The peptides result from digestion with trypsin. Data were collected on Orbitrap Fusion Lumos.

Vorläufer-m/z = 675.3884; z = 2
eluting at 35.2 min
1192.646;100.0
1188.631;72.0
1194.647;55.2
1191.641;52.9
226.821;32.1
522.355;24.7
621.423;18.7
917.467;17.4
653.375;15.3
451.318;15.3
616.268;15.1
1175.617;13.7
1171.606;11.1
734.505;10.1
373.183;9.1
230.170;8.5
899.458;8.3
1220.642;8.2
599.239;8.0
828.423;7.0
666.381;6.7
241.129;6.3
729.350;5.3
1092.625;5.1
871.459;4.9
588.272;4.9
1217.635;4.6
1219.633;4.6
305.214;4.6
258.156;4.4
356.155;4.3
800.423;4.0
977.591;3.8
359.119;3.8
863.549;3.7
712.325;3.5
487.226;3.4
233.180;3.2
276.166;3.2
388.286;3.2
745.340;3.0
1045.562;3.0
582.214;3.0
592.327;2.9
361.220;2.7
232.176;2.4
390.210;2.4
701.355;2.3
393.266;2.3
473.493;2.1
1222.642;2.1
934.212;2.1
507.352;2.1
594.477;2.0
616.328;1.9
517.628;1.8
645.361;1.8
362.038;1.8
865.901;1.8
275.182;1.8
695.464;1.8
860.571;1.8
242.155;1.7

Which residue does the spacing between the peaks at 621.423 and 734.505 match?
The distance between the peaks is 113.082, which fits the residue mass of leucine or isoleucine (L/I), 113.084.

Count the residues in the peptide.
The peptide has 9 residues.

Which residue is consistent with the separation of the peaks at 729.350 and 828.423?
Taking the difference yields 99.073, in agreement with valine (V), residue mass 99.068.

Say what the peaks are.
* 241.13 = b2-NH3
* 258.16 = b2
* 305.21 = cleaved tag
* 356.16 = b3-NH3
* 359.12 = internal DNE
* 373.18 = b3
* 451.32 = y1
* 487.23 = b4
* 522.36 = y2
* 588.27 = a5
* 599.24 = b5-NH3
* 616.27 = b5
* 621.42 = y3
* 666.38 = parent-H2O^2
* 701.36 = a6
* 712.33 = b6-NH3
* 729.35 = b6
* 734.51 = y4
* 800.42 = a7
* 828.42 = b7
* 863.55 = y5
* 871.46 = a8
* 899.46 = b8
* 977.59 = y6
* 1092.63 = y7

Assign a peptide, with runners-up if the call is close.
TRDNEIVAK(tmtpro), probability 99%

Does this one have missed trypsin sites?
Missed cleavage count: 1; located after R2.